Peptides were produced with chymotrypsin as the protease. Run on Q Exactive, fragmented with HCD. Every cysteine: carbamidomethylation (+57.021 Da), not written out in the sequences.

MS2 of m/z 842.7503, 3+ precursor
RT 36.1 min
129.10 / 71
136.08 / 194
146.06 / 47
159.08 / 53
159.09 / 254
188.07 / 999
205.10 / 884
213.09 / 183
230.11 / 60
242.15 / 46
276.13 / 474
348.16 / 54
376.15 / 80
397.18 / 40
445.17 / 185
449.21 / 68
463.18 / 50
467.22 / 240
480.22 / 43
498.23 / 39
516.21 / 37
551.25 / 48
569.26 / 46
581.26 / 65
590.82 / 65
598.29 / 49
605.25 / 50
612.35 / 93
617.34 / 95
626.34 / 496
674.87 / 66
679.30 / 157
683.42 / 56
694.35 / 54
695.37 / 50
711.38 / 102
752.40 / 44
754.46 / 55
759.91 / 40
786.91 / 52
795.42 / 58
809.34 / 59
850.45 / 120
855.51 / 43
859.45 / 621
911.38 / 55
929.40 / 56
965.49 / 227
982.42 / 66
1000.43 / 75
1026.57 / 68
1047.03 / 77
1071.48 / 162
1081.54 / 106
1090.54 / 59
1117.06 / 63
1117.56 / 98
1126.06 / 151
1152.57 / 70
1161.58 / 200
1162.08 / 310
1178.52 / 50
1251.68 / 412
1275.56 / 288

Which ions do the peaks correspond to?
ion	m/z
y1	205.10
y2	276.13
y11	1178.52
y12	1275.56
b2++	129.10
b6	683.42
b7	754.46
b8	855.51
b11	1026.57
b13++	590.82
b14	1251.68
b14++	626.34
b15++	674.87
b18++	795.42
b19++	859.45
b21++	965.49
b22++	1047.03
b23++	1090.54
b24++	1126.06
b25++	1161.58
b14-H2O++	617.34
b18-NH3++	786.91
b19-H2O++	850.45
b23-H2O++	1081.54
b24-H2O++	1117.06
b25-H2O++	1152.57
int TG	159.08
int PD	213.09
int PDY	376.15
int PDYS	463.18
int PPGSQ	467.22
int PDYSAA	605.25
imm Y	136.08
imm W	159.09
b24-H2O++ iso1	1117.56
b25++ iso1	1162.08

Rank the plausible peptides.
* KKQAQVATGGGPGAPPGSQPDYSAAW: 99%

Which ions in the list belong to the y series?
y1, y2, y11 and y12.

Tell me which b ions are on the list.
b2, b6, b7, b8, b11, b13, b14, b15, b18, b19, b21, b22, b23, b24 and b25.

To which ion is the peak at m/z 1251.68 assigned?
m/z 1251.68 is assigned as b14, that is, the first 14 residues (KKQAQVATGGGPGA), charge 1+.